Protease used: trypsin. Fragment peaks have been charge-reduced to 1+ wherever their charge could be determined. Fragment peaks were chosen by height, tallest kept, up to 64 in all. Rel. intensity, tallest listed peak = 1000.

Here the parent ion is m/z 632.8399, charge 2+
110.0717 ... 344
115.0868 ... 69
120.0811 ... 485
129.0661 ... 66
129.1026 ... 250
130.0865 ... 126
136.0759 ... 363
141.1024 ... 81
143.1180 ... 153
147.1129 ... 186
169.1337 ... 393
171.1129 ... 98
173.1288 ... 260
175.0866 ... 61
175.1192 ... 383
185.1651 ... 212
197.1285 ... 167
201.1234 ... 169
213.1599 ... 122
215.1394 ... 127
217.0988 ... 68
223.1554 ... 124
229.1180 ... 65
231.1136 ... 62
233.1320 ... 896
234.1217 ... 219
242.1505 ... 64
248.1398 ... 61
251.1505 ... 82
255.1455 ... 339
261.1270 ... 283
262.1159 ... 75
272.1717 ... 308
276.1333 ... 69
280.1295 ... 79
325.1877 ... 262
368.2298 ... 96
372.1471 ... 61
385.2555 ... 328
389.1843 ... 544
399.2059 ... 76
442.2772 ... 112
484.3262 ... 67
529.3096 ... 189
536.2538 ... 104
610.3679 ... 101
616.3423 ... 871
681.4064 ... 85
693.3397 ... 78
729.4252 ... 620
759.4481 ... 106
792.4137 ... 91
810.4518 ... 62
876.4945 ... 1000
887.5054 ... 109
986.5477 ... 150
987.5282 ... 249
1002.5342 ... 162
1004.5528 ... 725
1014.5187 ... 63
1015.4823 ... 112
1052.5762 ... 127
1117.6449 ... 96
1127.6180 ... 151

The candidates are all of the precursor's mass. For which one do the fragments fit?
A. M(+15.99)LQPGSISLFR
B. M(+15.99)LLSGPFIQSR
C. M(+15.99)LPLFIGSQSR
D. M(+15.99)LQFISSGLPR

Choice D, M(+15.99)LQFISSGLPR.

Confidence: 99%
Assigned peaks: 120.08: F immonium; 143.12: internal GL-CO; 171.11: internal GL; 173.13: internal IS-CO; 175.12: y1; 197.13: b2-CH4SO; 201.12: internal IS; 233.13: a2; 242.15: internal LQ; 248.14: internal QF-CO; 255.15: y2-NH3; 261.13: b2; 272.17: y2; 276.13: internal QF; 325.19: b3-CH4SO; 368.23: y3-NH3; 385.26: y3; 389.18: b3; 442.28: y4; 529.31: y5; 536.25: b4; 616.34: y6; 729.43: y7; 876.49: y8; 986.55: y9-H2O; 987.53: y9-NH3; 1004.55: y9; 1117.64: y10